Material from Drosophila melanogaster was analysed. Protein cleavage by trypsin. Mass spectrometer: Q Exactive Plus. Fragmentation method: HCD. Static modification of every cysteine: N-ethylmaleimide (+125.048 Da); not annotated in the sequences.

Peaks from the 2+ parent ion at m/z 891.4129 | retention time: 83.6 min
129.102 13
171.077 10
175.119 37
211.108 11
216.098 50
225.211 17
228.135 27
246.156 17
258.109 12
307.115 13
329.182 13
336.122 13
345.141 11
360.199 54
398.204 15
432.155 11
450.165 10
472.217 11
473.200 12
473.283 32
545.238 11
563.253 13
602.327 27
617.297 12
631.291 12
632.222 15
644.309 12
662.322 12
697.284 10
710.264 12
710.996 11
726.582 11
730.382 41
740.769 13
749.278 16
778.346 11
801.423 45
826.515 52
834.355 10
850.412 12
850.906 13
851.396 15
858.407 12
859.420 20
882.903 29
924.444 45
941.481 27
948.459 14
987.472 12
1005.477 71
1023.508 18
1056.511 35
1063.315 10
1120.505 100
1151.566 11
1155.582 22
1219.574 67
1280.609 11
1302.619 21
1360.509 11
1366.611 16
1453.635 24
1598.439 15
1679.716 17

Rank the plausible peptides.
INTSM[+15.9949]VDGM[+15.9949]AQEINAR
Reliability: confident

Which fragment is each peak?
175.119 -> y1; 246.156 -> y2; 360.199 -> y3; 473.283 -> y4; 602.327 -> y5; 730.382 -> y6; 801.423 -> y7; 948.459 -> y8; 1005.477 -> y9; 1120.505 -> y10; 1219.574 -> y11; 1366.611 -> y12; 1453.635 -> y13; 228.135 -> b2; 329.182 -> b3; 563.253 -> b5; 662.322 -> b6; 941.481 -> y9-CH4SO; 987.472 -> y9-H2O; 1056.511 -> y10-CH4SO; 1155.582 -> y11-CH4SO; 1302.619 -> y12-CH4SO; 211.108 -> b2-NH3; 398.204 -> b4-H2O; 545.238 -> b5-H2O; 644.309 -> b6-H2O; 882.903 -> parent-NH3++; 216.098 -> int(NT); 258.109 -> int(QE); 336.122 -> int(TSM[+15.9949]); 450.165 -> int(NTSM[+15.9949])

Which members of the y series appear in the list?
y1, y2, y3, y4, y5, y6, y7, y8, y9, y10, y11, y12 and y13.

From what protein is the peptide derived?
Rhea, isoform B (rhea, Q9VSL8), residues 2495 to 2510.

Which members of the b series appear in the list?
b2, b3, b5 and b6.

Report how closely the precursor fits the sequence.
From the calculated m/z, 891.4115, an error of +1.6 ppm follows.